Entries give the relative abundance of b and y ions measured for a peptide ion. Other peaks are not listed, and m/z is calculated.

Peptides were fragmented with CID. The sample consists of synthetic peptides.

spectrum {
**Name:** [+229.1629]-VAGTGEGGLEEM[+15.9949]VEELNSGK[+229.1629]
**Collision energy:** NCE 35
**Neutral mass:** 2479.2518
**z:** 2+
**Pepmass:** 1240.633
(376.276 0.080) y1;(400.276 0.210) b2;(433.297 0.250) y2
(457.297 0.140) b3;(520.329 0.360) y3;(558.345 0.230) b4
(615.366 0.190) b5;(634.372 0.530) y4;(744.409 1.000) b6
(747.456 0.600) y5;(755.369 0.020) y11^2;(801.430 0.220) b7
(811.911 0.010) y12^2;(840.422 0.010) y13^2;(858.452 0.300) b8
(876.499 0.640) y6;(933.454 0.010) y15^2;(961.964 0.020) y16^2
(971.536 0.390) b9;(1005.541 0.540) y7;(1040.999 0.020) y18^2
(1076.517 0.110) y19^2;(1100.578 0.630) b10;(1104.610 0.340) y8
(1229.621 0.230) b11;(1251.645 0.110) y9;(1376.656 0.160) b12
(1380.688 0.320) y10;(1475.725 0.250) b13;(1509.730 0.190) y11
(1604.768 0.270) b14;(1622.814 0.080) y12;(1679.836 0.110) y13
(1733.810 0.240) b15;(1736.857 0.460) y14;(1846.894 0.140) b16
(1865.900 0.040) y15;(1922.922 0.120) y16;(1960.937 0.160) b17
}

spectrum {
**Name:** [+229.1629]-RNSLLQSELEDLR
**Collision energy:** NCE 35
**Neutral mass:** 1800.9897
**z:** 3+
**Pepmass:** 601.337
(288.203 1.000) y2;(471.290 0.083) b6^2;(579.327 0.167) b8^2
(635.869 0.042) b9^2;(645.357 0.042) y5;(700.430 0.083) b4
(757.904 0.167) b11^2;(814.446 0.042) b12^2;(861.431 0.042) y7
}

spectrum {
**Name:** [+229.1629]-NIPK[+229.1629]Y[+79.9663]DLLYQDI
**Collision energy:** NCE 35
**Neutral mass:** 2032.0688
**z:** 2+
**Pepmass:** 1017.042
(344.213 0.100) b1;(457.297 0.100) b2;(538.251 0.030) y4
(554.350 0.010) b3;(635.336 0.100) b6^2;(651.335 0.050) y5
(691.878 0.040) b7^2;(740.370 0.020) y9^2;(748.420 0.160) b8^2
(764.419 0.170) y6;(788.897 0.040) y10^2;(829.952 0.130) b9^2
(845.439 0.080) y11^2;(879.446 0.090) y7;(893.981 0.270) b10^2
(911.608 0.330) b4;(951.494 1.000) b11^2;(1154.638 0.060) b5
(1269.664 0.140) b6;(1382.749 0.030) b7;(1479.733 0.020) y9
(1495.833 0.020) b8;(1576.786 0.100) y10;(1689.870 0.020) y11
}

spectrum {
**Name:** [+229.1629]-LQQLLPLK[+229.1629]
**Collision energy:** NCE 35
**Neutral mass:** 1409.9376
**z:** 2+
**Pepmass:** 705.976
(343.254 0.140) b1;(376.276 0.200) y1;(470.823 0.010) y6^2
(471.313 0.190) b2;(489.360 0.040) y2;(586.413 1.000) y3
(599.371 0.280) b3;(699.497 0.220) y4;(712.456 0.260) b4
(812.581 0.120) y5;(825.540 0.790) b5;(922.592 0.040) b6
(940.639 0.100) y6;(1035.676 0.100) b7;(1068.698 0.120) y7
}

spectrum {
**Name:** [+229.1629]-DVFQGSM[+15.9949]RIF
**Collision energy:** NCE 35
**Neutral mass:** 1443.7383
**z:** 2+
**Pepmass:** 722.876
(345.197 0.667) b1;(444.266 0.333) b2;(583.795 1.000) b8^2
(591.334 0.333) b3;(640.337 1.000) b9^2
}

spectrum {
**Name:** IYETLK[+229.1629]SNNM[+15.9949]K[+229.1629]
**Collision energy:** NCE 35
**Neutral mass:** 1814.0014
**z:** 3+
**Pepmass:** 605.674
(277.155 0.185) b2;(319.181 0.148) y3^2;(376.276 0.704) y1
(406.197 0.111) b3;(419.718 0.259) y5^2;(489.297 0.815) b6^2
(507.245 0.259) b4;(523.311 0.444) y2;(532.813 0.296) b7^2
(589.835 1.000) b8^2;(598.347 0.926) y6^2;(620.329 0.148) b5
(637.354 0.741) y3;(646.856 0.259) b9^2;(654.889 0.370) y7^2
(705.413 0.667) y8^2;(720.374 0.259) b10^2;(751.397 0.296) y4
(769.934 0.667) y9^2;(838.429 0.704) y5;(851.466 0.074) y10^2
(977.587 0.185) b6;(1064.619 0.037) b7;(1178.662 0.037) b8
}

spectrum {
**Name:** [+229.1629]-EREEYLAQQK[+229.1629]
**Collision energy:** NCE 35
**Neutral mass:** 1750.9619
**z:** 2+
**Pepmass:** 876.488
(359.213 0.162) b1;(376.276 0.514) y1;(504.334 0.406) y2
(515.314 0.027) b2;(560.795 0.081) b7^2;(619.335 0.162) y8^2
(624.825 0.081) b8^2;(632.393 0.324) y3;(644.357 0.324) b3
(688.854 0.108) b9^2;(697.385 0.595) y9^2;(703.430 0.567) y4
(773.399 1.000) b4;(816.514 0.270) y5;(936.462 0.135) b5
(979.577 0.784) y6;(1049.547 0.216) b6;(1108.620 0.270) y7
(1120.584 0.622) b7;(1237.663 0.243) y8;(1248.642 0.406) b8
(1376.701 0.351) b9
}

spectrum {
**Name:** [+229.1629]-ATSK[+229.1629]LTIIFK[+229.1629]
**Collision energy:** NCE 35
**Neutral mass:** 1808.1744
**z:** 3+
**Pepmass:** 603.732
(301.207 0.091) b1;(375.260 0.030) y4^2;(376.276 0.545) y1
(402.255 0.030) b2;(423.776 0.303) b4^2;(480.318 0.303) b5^2
(482.326 0.015) y6^2;(489.287 0.197) b3;(523.344 0.621) y2
(530.842 0.742) b6^2;(587.384 1.000) b7^2;(636.428 0.636) y3
(643.926 0.470) b8^2;(660.955 0.197) y7^2;(704.471 0.197) y8^2
(717.460 0.348) b9^2;(749.512 0.364) y4;(754.994 0.394) y9^2
(846.545 0.030) b4;(850.560 0.288) y5;(959.629 0.015) b5
(963.644 0.091) y6;(1060.677 0.015) b6;(1173.761 0.030) b7
(1286.845 0.030) b8
}

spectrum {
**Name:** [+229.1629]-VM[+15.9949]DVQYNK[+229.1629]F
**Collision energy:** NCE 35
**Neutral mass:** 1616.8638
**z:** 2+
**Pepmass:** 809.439
(329.239 0.210) b1;(476.274 0.050) b2;(523.344 0.100) y2
(591.301 0.570) b3;(637.387 0.150) y3;(645.323 0.040) y8^2
(690.369 0.100) b4;(726.900 0.570) b8^2;(818.428 0.060) b5
(928.509 0.190) y5;(981.491 0.070) b6;(1027.577 1.000) y6
(1095.534 0.060) b7;(1142.604 0.110) y7;(1289.640 0.100) y8
}

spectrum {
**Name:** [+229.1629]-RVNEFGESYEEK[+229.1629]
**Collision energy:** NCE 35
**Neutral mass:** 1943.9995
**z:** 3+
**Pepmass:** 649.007
(193.639 0.010) b1^2;(300.195 0.050) b3^2;(364.716 0.220) b4^2
(376.276 0.450) y1;(386.271 0.040) b1;(399.216 0.020) y4^2
(438.250 0.080) b5^2;(442.732 0.010) y5^2;(466.761 0.190) b6^2
(485.340 0.020) b2;(505.318 0.770) y2;(507.253 0.080) y6^2
(531.282 1.000) b7^2;(535.764 0.020) y7^2;(574.799 0.580) b8^2
(599.383 0.060) b3;(609.298 0.030) y8^2;(634.361 0.920) y3
(656.330 0.130) b9^2;(720.852 0.540) b10^2;(728.425 0.110) b4
(730.841 0.020) y10^2;(780.375 0.010) y11^2;(785.373 0.410) b11^2
(797.424 0.360) y4;(875.494 0.070) b5;(884.456 0.500) y5
(932.515 0.070) b6;(1013.499 0.030) y6;(1061.558 0.150) b7
(1070.520 0.090) y7;(1148.590 0.090) b8;(1217.589 0.080) y8
(1311.653 0.030) b9;(1440.696 0.030) b10;(1569.738 0.010) b11
}

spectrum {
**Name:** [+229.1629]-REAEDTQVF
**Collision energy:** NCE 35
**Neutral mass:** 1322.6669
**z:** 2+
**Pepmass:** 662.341
(265.155 0.020) y2;(358.200 0.060) b4^2;(386.271 0.020) b1
(415.714 0.690) b5^2;(466.238 0.040) b6^2;(494.261 0.050) y4
(515.314 0.030) b2;(530.267 1.000) b7^2;(579.801 0.760) b8^2
(586.351 0.010) b3;(715.394 0.030) b4;(830.421 0.220) b5
(931.468 0.030) b6;(1059.527 0.150) b7;(1158.595 0.020) b8
}

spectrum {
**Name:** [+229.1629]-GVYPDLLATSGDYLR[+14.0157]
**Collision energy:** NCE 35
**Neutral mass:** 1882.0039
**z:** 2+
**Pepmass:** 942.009
(287.192 0.120) b1;(302.219 0.010) y2;(386.260 0.370) b2
(465.282 0.390) y3;(505.269 0.020) y9^2;(549.323 0.580) b3
(580.309 0.030) y4;(619.325 0.010) y11^2;(637.330 0.060) y5
(646.376 0.020) b4;(724.362 0.080) y6;(749.383 0.010) y13^2
(761.403 1.000) b5;(798.917 0.010) y14^2;(825.410 0.170) y7
(874.487 0.280) b6;(896.447 0.270) y8;(987.571 0.290) b7
(1009.531 0.160) y9;(1058.608 0.230) b8;(1122.615 0.850) y10
(1159.656 0.060) b9;(1237.642 0.060) y11;(1246.688 0.030) b10
(1303.710 0.020) b11;(1334.695 0.780) y12;(1418.736 0.390) b12
(1497.758 0.260) y13;(1581.800 0.040) b13;(1596.827 0.020) y14
(1694.884 0.080) b14
}

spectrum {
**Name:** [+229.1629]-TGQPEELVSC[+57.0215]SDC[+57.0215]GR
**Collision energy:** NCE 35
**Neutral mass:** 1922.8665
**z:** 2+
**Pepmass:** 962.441
(331.218 0.020) b1;(388.239 0.080) b2;(392.171 0.630) y3
(470.684 0.030) y8^2;(507.198 0.030) y4;(516.298 0.240) b3
(594.230 0.040) y5;(656.269 0.010) y11^2;(704.795 0.020) y12^2
(742.393 0.160) b5;(754.261 0.050) y6;(797.335 0.010) y14^2
(841.293 0.220) y7;(871.436 0.180) b6;(940.361 0.640) y8
(984.520 0.180) b7;(1053.445 0.160) y9;(1083.588 0.290) b8
(1170.620 0.050) b9;(1182.488 0.190) y10;(1311.530 0.010) y11
(1330.651 0.050) b10;(1408.583 0.560) y12;(1417.683 0.050) b11
(1532.710 1.000) b12;(1593.663 0.110) y14;(1692.741 0.020) b13
(1749.762 0.040) b14
}